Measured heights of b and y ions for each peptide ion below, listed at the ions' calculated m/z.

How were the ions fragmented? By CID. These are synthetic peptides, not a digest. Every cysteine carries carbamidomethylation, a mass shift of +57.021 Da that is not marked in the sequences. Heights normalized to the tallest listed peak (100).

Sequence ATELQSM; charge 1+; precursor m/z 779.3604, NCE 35
mz 302.135 abund 14 b3
mz 365.149 abund 24 y3
mz 415.219 abund 42 b4
mz 478.233 abund 13 y4
mz 543.277 abund 100 b5
mz 607.276 abund 10 y5
mz 630.309 abund 88 b6
mz 708.323 abund 2 y6

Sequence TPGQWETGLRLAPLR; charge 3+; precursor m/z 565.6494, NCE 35
mz 199.108 abund 4 b2
mz 256.129 abund 1 b3
mz 384.188 abund 5 b4
mz 385.256 abund 4 y3
mz 448.295 abund 5 y8++
mz 456.293 abund 1 y4
mz 498.819 abund 29 y9++
mz 656.380 abund 79 y11++
mz 699.310 abund 4 b6
mz 720.410 abund 23 y12++
mz 748.920 abund 100 y13++
mz 760.915 abund 2 b14++
mz 797.447 abund 10 y14++

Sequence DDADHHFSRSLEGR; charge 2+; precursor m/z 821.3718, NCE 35
mz 232.140 abund 1 y2
mz 544.783 abund 2 y9++
mz 561.299 abund 2 y5
mz 613.313 abund 100 y10++
mz 706.345 abund 39 y12++
mz 734.316 abund 1 b13++
mz 763.858 abund 25 y13++
mz 804.432 abund 4 y7
mz 1410.603 abund 4 b12
mz 1411.682 abund 3 y12

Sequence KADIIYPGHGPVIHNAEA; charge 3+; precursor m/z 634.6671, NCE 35
mz 315.166 abund 15 b3
mz 428.250 abund 8 b4
mz 498.269 abund 58 b9++
mz 522.765 abund 15 y10++
mz 526.780 abund 69 b10++
mz 541.334 abund 27 b5
mz 599.802 abund 100 y12++
mz 654.321 abund 8 y6
mz 681.333 abund 31 y13++
mz 704.398 abund 23 b6
mz 737.875 abund 31 y14++
mz 749.912 abund 65 b14++
mz 794.418 abund 27 y15++
mz 806.933 abund 35 b15++
mz 842.452 abund 81 b16++
mz 850.442 abund 31 y8
mz 851.931 abund 35 y16++
mz 858.472 abund 27 b8
mz 887.450 abund 73 y17++
mz 907.463 abund 62 y9
mz 995.531 abund 8 b9
mz 1198.596 abund 12 y12

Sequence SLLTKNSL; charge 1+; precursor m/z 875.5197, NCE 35
mz 314.207 abund 8 b3
mz 333.177 abund 2 y3
mz 415.255 abund 48 b4
mz 461.272 abund 31 y4
mz 543.350 abund 20 b5
mz 562.320 abund 64 y5
mz 657.393 abund 100 b6
mz 675.404 abund 46 y6
mz 744.425 abund 77 b7
mz 788.488 abund 1 y7

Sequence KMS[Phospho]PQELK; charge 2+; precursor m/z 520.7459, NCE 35
mz 259.153 abund 2 y4++
mz 260.143 abund 72 b2
mz 389.239 abund 9 y3
mz 391.178 abund 3 y6++
mz 427.141 abund 13 b3
mz 447.693 abund 3 b7++
mz 456.698 abund 10 y7++
mz 614.351 abund 100 y5
mz 652.252 abund 4 b5
mz 781.295 abund 78 b6
mz 894.379 abund 16 b7
mz 912.390 abund 28 y7

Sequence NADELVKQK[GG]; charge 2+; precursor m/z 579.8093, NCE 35
mz 186.087 abund 8 b2
mz 261.156 abund 11 y1
mz 301.114 abund 4 b3
mz 389.214 abund 7 y2
mz 429.756 abund 2 y6++
mz 430.157 abund 18 b4
mz 449.735 abund 3 b8++
mz 487.269 abund 17 y7++
mz 517.309 abund 100 y3
mz 522.788 abund 51 y8++
mz 543.241 abund 29 b5
mz 616.378 abund 56 y4
mz 642.309 abund 37 b6
mz 729.462 abund 28 y5
mz 770.404 abund 4 b7
mz 858.504 abund 16 y6
mz 898.463 abund 17 b8
mz 973.531 abund 20 y7

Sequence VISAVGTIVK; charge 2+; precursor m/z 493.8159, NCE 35
mz 147.113 abund 1 y1
mz 213.160 abund 27 b2
mz 300.192 abund 4 b3
mz 371.229 abund 3 b4
mz 387.740 abund 2 y8++
mz 444.282 abund 1 y9++
mz 460.313 abund 3 y4
mz 470.297 abund 11 b5
mz 517.334 abund 19 y5
mz 527.319 abund 1 b6
mz 616.403 abund 10 y6
mz 687.440 abund 5 y7
mz 774.472 abund 100 y8
mz 840.519 abund 3 b9
mz 887.556 abund 2 y9

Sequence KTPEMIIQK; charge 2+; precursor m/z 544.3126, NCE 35
mz 230.150 abund 12 b2
mz 275.171 abund 2 y2
mz 388.255 abund 3 y3
mz 429.741 abund 25 y7++
mz 471.260 abund 5 b8++
mz 480.265 abund 23 y8++
mz 501.340 abund 3 y4
mz 632.380 abund 6 y5
mz 700.370 abund 2 b6
mz 761.423 abund 3 y6
mz 813.454 abund 4 b7
mz 858.475 abund 100 y7
mz 941.512 abund 10 b8
mz 959.523 abund 25 y8

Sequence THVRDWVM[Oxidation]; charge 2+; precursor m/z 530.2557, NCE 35
mz 166.053 abund 24 y1
mz 239.114 abund 49 b2
mz 265.122 abund 14 y2
mz 338.182 abund 20 b3
mz 398.198 abund 22 b6++
mz 447.733 abund 77 b7++
mz 451.201 abund 14 y3
mz 479.732 abund 33 y7++
mz 494.283 abund 11 b4
mz 566.228 abund 3 y4
mz 609.310 abund 25 b5
mz 722.329 abund 38 y5
mz 795.390 abund 27 b6
mz 821.397 abund 100 y6
mz 894.458 abund 84 b7